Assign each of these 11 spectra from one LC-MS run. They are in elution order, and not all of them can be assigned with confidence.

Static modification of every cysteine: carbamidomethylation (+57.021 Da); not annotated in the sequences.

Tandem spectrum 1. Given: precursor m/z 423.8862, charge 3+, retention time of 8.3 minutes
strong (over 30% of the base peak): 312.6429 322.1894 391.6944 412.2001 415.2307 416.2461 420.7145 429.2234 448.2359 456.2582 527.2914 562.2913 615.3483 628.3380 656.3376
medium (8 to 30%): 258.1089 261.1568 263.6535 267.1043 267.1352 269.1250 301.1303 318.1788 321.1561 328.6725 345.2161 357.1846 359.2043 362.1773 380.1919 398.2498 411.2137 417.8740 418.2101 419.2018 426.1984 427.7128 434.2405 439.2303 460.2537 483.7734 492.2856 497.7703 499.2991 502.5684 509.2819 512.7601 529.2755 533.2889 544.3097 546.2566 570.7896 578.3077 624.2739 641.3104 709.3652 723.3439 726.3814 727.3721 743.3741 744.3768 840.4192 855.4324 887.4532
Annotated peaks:
| m/z | ion |
|---|---|
| 261.1568 | y2 |
| 318.1788 | y3 |
| 415.2307 | y4 |
| 529.2755 | y5 |
| 628.3380 | y6 |
| 743.3741 | y7 |
| 840.4192 | y8 |
| 420.7145 | y8²⁺ |
| 429.2234 | b3 |
| 641.3104 | b5 |
| 321.1561 | b5²⁺ |
| 427.7128 | b7²⁺ |
| 411.2137 | b3-H2O |
| 412.2001 | b3-NH3 |
| 624.2739 | b5-NH3 |
| 312.6429 | b5-NH3²⁺ |
| 723.3439 | b6-NH3 |
| 362.1773 | b6-NH3²⁺ |
| 419.2018 | b7-NH3²⁺ |
| 417.8740 | p-NH3³⁺ |
| 269.1250 | internal NPG |
| 426.1984 | internal PDVN |
| 418.2101 | p-NH3³⁺+i |
| 744.3768 | y7+i |
Putative peptide: KYHPDVNPGNK picked at isotope +1 (prob. 0.99)

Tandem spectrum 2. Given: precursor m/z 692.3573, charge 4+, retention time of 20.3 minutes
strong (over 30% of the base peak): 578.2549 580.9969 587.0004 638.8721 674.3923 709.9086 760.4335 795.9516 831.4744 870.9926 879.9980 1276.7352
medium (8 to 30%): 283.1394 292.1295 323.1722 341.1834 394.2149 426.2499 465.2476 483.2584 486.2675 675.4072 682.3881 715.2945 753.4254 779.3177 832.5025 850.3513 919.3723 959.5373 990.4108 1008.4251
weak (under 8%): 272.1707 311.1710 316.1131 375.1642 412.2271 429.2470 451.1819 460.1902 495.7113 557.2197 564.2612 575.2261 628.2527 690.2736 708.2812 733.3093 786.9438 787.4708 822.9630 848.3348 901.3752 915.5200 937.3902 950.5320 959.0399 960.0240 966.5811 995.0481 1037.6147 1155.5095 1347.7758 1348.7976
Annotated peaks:
| m/z | ion |
|---|---|
| 429.2470 | y5 |
| 486.2675 | y6 |
| 682.3881 | y8 |
| 753.4254 | y9 |
| 966.5811 | y11 |
| 1037.6147 | y12 |
| 1276.7352 | y15 |
| 638.8721 | y15²⁺ |
| 426.2499 | y15³⁺ |
| 1347.7758 | y16 |
| 674.3923 | y16²⁺ |
| 709.9086 | y17²⁺ |
| 760.4335 | y18²⁺ |
| 795.9516 | y19²⁺ |
| 831.4744 | y20²⁺ |
| 879.9980 | y21²⁺ |
| 587.0004 | y21³⁺ |
| 915.5200 | y22²⁺ |
| 959.0399 | y23²⁺ |
| 292.1295 | b3 |
| 708.2812 | b7 |
| 779.3177 | b8 |
| 850.3513 | b9 |
| 937.3902 | b10 |
| 1008.4251 | b11 |
| 786.9438 | y19-H2O²⁺ |
| 822.9630 | y20-NH3²⁺ |
| 870.9926 | y21-H2O²⁺ |
| 375.1642 | b4-H2O |
| 690.2736 | b7-H2O |
| 919.3723 | b10-H2O |
| 990.4108 | b11-H2O |
| 283.1394 | internal PGGA |
| 311.1710 | internal APAA |
| 316.1131 | internal DEA |
| 341.1834 | internal PAAT |
| 451.1819 | internal FSTD |
| 465.2476 | internal PVGPGG |
| 483.2584 | internal PAATAA |
| 959.5373 | y23²⁺+i |
Putative peptide: GFSTDEAAASAPAATAAPAAAAK[+14.0157]APVGPGGAK (prob. 0.85)

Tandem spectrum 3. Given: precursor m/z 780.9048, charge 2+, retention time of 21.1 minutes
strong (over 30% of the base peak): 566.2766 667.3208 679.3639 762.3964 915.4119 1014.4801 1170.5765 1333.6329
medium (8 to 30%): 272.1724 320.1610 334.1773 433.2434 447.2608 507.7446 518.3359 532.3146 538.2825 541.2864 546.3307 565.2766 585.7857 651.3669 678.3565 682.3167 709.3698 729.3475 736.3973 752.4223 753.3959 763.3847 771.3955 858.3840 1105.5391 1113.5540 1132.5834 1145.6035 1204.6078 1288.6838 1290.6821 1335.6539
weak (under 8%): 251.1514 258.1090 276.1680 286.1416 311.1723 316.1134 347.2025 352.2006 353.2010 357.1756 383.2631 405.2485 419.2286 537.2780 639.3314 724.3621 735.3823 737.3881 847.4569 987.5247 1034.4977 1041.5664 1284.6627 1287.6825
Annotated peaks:
| m/z | ion |
|---|---|
| 276.1680 | y2 |
| 347.2025 | y3 |
| 541.2864 | y5 |
| 729.3475 | y7 |
| 858.3840 | y8 |
| 915.4119 | y9 |
| 1014.4801 | y10 |
| 507.7446 | y10²⁺ |
| 1113.5540 | y11 |
| 1170.5765 | y12 |
| 585.7857 | y12²⁺ |
| 1333.6329 | y13 |
| 667.3208 | y13²⁺ |
| 447.2608 | b4 |
| 546.3307 | b5 |
| 518.3359 | a5 |
| 771.3955 | p-H2O²⁺ |
| 286.1416 | internal VGE |
| 320.1610 | internal YGV |
| 334.1773 | internal LYG |
| 419.2286 | internal YGVV |
| 433.2434 | internal LYGV |
Putative peptide: ILYGVVGEGMGHATR picked at isotope +1 (prob. 0.99)

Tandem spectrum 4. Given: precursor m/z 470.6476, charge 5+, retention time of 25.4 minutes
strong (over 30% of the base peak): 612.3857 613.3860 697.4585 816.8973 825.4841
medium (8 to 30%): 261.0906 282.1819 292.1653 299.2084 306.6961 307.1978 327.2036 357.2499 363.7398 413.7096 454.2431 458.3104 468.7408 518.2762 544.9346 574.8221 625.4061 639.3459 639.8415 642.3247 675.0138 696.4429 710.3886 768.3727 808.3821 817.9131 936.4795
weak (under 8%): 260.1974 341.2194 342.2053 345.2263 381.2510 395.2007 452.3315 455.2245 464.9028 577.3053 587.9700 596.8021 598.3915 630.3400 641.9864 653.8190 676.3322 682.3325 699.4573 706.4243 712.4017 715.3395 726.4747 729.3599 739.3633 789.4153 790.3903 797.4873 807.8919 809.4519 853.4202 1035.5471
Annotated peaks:
| m/z | ion |
|---|---|
| 260.1974 | y2 |
| 357.2499 | y3 |
| 596.8021 | y10²⁺ |
| 653.8190 | y11²⁺ |
| 682.3325 | y12²⁺ |
| 768.3727 | y14²⁺ |
| 816.8973 | y15²⁺ |
| 641.9864 | y17³⁺ |
| 675.0138 | y18³⁺ |
| 327.2036 | b3 |
| 807.8919 | y15-H2O²⁺ |
| 808.3821 | y15-NH3²⁺ |
| 299.2084 | a3 |
| 642.3247 | y17³⁺+i |
Putative peptide: VNIVYKPATGNAQEQVELPLK, carrying a calcium ion in place of two protons (+37.947 Da) at an undetermined site (prob. 0.40)

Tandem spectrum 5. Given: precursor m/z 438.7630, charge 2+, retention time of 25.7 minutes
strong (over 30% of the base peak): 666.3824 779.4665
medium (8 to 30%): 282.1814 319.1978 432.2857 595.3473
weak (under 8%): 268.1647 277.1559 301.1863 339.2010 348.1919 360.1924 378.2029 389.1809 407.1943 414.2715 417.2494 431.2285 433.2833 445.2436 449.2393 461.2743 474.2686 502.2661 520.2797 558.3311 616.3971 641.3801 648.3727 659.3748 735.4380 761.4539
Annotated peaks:
| m/z | ion |
|---|---|
| 319.1978 | y3 |
| 432.2857 | y4 |
| 595.3473 | y5 |
| 666.3824 | y6 |
| 779.4665 | y7 |
| 282.1814 | b3 |
| 445.2436 | b4 |
| 558.3311 | b5 |
| 659.3748 | b6 |
| 301.1863 | y3-H2O |
| 414.2715 | y4-H2O |
| 648.3727 | y6-H2O |
| 761.4539 | y7-H2O |
| 417.2494 | a4 |
| 277.1559 | internal YL |
| 348.1919 | internal IAY |
| 360.1924 | internal YLT-H2O |
| 378.2029 | internal YLT |
| 449.2393 | internal AYLT |
| 461.2743 | internal IAYL |
Putative peptide: PIAYLTAK (prob. 0.99)

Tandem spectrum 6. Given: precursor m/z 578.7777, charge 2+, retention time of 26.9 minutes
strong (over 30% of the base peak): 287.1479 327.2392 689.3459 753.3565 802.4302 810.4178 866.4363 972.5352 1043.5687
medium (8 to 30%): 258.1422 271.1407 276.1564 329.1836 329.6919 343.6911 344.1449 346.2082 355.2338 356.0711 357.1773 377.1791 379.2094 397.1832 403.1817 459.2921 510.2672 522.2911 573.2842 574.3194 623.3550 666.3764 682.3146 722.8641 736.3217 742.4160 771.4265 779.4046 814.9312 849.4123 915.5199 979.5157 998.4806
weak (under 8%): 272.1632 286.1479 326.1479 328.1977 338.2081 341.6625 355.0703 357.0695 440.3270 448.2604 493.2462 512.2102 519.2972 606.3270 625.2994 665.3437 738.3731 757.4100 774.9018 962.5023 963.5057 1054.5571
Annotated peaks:
| m/z | ion |
|---|---|
| 448.2604 | y4 |
| 519.2972 | y5 |
| 810.4178 | y8 |
| 998.4806 | y10 |
Putative peptide: GTGMGSFAGMLK (prob. 0.90)

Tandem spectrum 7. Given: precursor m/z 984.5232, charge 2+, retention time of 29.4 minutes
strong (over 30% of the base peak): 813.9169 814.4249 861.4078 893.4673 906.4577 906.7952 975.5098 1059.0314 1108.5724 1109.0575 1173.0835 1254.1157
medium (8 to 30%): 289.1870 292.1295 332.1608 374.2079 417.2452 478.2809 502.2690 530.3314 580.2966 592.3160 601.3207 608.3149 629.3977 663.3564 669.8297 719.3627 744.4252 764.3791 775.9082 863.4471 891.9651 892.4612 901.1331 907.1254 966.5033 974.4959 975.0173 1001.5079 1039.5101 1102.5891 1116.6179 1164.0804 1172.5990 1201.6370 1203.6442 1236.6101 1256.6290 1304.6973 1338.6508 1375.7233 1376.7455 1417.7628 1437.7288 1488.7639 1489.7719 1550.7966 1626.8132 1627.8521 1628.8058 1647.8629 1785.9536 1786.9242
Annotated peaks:
| m/z | ion |
|---|---|
| 289.1870 | y3 |
| 417.2452 | y4 |
| 530.3314 | y5 |
| 629.3977 | y6 |
| 744.4252 | y7 |
| 1116.6179 | y11 |
| 1203.6442 | y12 |
| 1304.6973 | y13 |
| 1375.7233 | y14 |
| 1489.7719 | y15 |
| 1626.8132 | y16 |
| 813.9169 | y16²⁺ |
| 863.4471 | y17²⁺ |
| 891.9651 | y18²⁺ |
| 478.2809 | b5 |
| 592.3160 | b6 |
| 663.3564 | b7 |
| 1039.5101 | b11 |
| 1338.6508 | b14 |
| 669.8297 | b14²⁺ |
| 1437.7288 | b15 |
| 719.3627 | b15²⁺ |
| 1550.7966 | b16 |
| 775.9082 | b16²⁺ |
| 975.0173 | p-H2O²⁺ |
| 975.5098 | p-NH3²⁺ |
| 814.4249 | y16²⁺+i |
| 892.4612 | y18²⁺+i |
Putative peptide: AIGVHNATSGMLADVIQAAK picked at isotope +1 (prob. 0.50); AIGVHNATSGMIADVIQAAK picked at isotope +1 (prob. 0.50)
The sequence fits with Ile and with Leu.

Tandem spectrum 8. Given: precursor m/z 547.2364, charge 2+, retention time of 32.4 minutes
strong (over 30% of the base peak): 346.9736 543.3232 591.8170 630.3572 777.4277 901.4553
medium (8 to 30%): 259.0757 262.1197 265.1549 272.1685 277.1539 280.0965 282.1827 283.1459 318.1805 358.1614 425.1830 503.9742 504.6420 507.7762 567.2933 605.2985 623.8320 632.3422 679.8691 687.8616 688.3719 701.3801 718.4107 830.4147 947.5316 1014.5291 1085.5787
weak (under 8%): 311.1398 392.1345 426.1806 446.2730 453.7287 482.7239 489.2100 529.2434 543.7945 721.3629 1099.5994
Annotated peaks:
| m/z | ion |
|---|---|
| 280.0965 | y2 |
| 262.1197 | b2 |
| 425.1830 | b3 |
Putative peptide: NFYFLEM[+15.9949]N (prob. 0.30)

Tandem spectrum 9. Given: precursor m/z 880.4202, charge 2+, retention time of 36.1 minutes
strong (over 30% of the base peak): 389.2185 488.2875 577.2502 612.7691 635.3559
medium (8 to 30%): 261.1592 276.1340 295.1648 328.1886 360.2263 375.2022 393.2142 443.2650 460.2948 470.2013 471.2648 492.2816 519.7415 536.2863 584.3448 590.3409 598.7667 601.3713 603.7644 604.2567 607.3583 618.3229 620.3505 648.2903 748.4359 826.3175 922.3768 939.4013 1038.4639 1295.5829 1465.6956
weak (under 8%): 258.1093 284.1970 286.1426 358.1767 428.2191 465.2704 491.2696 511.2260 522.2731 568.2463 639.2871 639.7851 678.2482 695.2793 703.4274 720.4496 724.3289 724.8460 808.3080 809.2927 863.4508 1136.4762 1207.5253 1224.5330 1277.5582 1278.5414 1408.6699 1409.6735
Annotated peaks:
| m/z | ion |
|---|---|
| 295.1648 | y2 |
| 465.2704 | y4 |
| 695.2793 | b6 |
| 826.3175 | b7 |
| 939.4013 | b8 |
| 470.2013 | b8²⁺ |
| 1038.4639 | b9 |
| 519.7415 | b9²⁺ |
| 577.2502 | b10²⁺ |
| 1224.5330 | b11 |
| 612.7691 | b11²⁺ |
| 1295.5829 | b12 |
| 648.2903 | b12²⁺ |
| 1408.6699 | b13 |
| 1465.6956 | b14 |
| 678.2482 | b6-NH3 |
| 808.3080 | b7-H2O |
| 809.2927 | b7-NH3 |
| 922.3768 | b8-NH3 |
| 511.2260 | b9-NH3²⁺ |
| 1136.4762 | b10-NH3 |
| 568.2463 | b10-H2O²⁺ |
| 1207.5253 | b11-NH3 |
| 603.7644 | b11-H2O²⁺ |
| 604.2567 | b11-NH3²⁺ |
| 1277.5582 | b12-H2O |
| 1278.5414 | b12-NH3 |
| 639.2871 | b12-H2O²⁺ |
| 639.7851 | b12-NH3²⁺ |
| 724.3289 | b14-H2O²⁺ |
| 258.1093 | internal DAA |
| 284.1970 | internal LGL |
| 286.1426 | internal VDA |
| 328.1886 | internal LVD |
| 1409.6735 | b13+i |
Putative peptide: QHNEDAMLVDAALGLY (prob. 0.99)

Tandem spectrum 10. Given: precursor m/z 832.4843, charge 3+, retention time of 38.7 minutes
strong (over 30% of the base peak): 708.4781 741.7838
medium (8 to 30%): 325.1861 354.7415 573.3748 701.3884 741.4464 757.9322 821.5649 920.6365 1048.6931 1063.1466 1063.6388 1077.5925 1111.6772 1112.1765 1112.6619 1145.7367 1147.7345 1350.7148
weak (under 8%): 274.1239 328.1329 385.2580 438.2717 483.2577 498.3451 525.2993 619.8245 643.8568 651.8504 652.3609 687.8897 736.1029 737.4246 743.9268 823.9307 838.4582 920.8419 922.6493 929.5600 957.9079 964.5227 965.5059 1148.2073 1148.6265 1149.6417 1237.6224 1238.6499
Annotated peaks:
| m/z | ion |
|---|---|
| 385.2580 | y3 |
| 498.3451 | y4 |
| 708.4781 | y6 |
| 354.7415 | y6²⁺ |
| 821.5649 | y7 |
| 920.6365 | y8 |
| 1048.6931 | y9 |
| 1145.7367 | y10 |
| 573.3748 | y10²⁺ |
| 929.5600 | y16²⁺ |
| 1063.1466 | y19²⁺ |
| 1111.6772 | y20²⁺ |
| 741.4464 | y20³⁺ |
| 274.1239 | b3 |
| 1237.6224 | b12 |
| 1350.7148 | b13 |
| 325.1861 | internal PQV |
| 438.2717 | internal IPQV |
| 741.7838 | y20³⁺+i |
| 1063.6388 | y19²⁺+i |
| 1112.1765 | y20²⁺+i |
Putative peptide: AMAPPGLINKEDIPQVLPILPLR (prob. 0.99)

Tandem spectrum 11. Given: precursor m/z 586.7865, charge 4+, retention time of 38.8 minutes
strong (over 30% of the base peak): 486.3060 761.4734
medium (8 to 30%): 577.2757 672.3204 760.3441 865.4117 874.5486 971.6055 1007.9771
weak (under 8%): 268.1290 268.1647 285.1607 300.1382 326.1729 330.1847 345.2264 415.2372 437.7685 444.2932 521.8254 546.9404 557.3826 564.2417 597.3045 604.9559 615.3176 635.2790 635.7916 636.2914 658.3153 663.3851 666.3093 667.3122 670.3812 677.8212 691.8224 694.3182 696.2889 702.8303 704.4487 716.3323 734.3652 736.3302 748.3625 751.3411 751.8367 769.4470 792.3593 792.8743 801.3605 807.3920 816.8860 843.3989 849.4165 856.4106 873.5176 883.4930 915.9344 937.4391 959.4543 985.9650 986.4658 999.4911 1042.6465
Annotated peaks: -
Putative peptide: unassigned

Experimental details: Taxon: Myxococcus xanthus DK 1622. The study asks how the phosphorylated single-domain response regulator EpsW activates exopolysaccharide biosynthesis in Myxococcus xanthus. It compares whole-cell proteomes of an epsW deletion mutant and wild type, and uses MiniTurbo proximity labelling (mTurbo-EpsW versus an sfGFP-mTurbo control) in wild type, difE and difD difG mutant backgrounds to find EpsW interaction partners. Sample details: strain: DK1622 background; material: cells. The peptides come from proteins digested with trypsin. MS2 spectra: HCD, acquired on Orbitrap Exploris 480.